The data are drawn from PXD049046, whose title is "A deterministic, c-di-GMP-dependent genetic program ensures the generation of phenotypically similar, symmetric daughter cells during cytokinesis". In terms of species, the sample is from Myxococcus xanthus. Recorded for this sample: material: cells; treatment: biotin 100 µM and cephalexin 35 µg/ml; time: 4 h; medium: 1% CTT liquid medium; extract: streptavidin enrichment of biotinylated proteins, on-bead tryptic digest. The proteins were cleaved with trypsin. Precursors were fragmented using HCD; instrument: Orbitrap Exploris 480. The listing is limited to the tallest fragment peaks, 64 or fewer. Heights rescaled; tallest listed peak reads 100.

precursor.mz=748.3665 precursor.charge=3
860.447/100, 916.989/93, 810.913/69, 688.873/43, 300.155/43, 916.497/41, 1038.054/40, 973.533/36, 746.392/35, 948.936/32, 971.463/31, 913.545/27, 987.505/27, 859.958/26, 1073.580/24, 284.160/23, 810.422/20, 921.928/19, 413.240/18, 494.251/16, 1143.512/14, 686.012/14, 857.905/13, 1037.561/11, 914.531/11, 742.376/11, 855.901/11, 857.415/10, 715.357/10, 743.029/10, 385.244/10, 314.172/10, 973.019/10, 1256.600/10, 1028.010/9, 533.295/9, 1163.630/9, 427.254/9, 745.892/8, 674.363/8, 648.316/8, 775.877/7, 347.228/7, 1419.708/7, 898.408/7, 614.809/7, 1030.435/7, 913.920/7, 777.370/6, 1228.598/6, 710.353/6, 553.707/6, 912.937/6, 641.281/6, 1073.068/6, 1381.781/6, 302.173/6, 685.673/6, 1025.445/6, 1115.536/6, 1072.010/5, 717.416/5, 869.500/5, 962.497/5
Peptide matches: no peptide assigned